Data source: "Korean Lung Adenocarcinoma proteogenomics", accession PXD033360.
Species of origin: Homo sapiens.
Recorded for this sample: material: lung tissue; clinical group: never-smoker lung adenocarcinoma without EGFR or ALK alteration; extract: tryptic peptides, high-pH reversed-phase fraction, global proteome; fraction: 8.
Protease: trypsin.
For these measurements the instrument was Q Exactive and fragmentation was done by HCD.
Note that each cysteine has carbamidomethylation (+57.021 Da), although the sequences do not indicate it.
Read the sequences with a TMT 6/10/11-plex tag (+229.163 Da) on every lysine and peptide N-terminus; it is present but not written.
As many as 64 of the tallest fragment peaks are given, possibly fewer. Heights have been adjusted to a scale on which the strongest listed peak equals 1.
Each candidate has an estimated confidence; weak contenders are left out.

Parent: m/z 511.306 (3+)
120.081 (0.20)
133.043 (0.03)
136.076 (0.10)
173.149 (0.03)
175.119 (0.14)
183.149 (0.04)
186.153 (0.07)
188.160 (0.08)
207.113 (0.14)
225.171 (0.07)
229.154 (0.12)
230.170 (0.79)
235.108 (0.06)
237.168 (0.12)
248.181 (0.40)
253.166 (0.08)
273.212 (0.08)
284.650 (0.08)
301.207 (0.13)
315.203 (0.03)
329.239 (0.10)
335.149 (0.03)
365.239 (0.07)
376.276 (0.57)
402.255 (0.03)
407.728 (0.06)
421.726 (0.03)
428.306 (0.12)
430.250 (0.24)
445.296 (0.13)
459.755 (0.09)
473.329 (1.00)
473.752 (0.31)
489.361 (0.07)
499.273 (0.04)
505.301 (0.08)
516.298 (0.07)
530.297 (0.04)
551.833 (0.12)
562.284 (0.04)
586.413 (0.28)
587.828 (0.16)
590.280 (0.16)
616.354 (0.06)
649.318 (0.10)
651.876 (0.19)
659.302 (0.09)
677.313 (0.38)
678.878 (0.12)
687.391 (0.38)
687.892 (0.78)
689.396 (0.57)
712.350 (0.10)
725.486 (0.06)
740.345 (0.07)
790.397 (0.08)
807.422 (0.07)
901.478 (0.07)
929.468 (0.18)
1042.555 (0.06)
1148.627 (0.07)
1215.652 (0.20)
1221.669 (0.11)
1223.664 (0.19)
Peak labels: y1 +K = 376.276, y2 +P = 473.329, y2++ = 237.168, y3 +L = 586.413, y5++ +IR = 428.306, y7++ +CS = 551.833, y8++ +E = 616.354, b1 +A = 301.207, b2 +E = 430.250, b3 +C = 590.280, b4 +S = 677.313, b5 +I = 790.397, b6++ +R = 473.752, b7++ +L = 530.297, y4-NH3 = 725.486, b4-H2O = 659.302, b6-NH3 = 929.468, b7-NH3 = 1042.555, a1 = 273.212, a2 = 402.255, a3 = 562.284, a4 = 649.318, precursor-H2O+++ = 505.301, C(cam) immonium = 133.043, whole tag = 230.170
Candidate: AECSIRLPK (99%)
Mods: only the fixed ones | Share of listed intensity explained: 49% | Cleavages seen: 8 of 8 | Protein: Metastasis-associated protein MTA2 (MTA2, O94776) | Protein positions: 493-501 | Residues the ladder does not order: none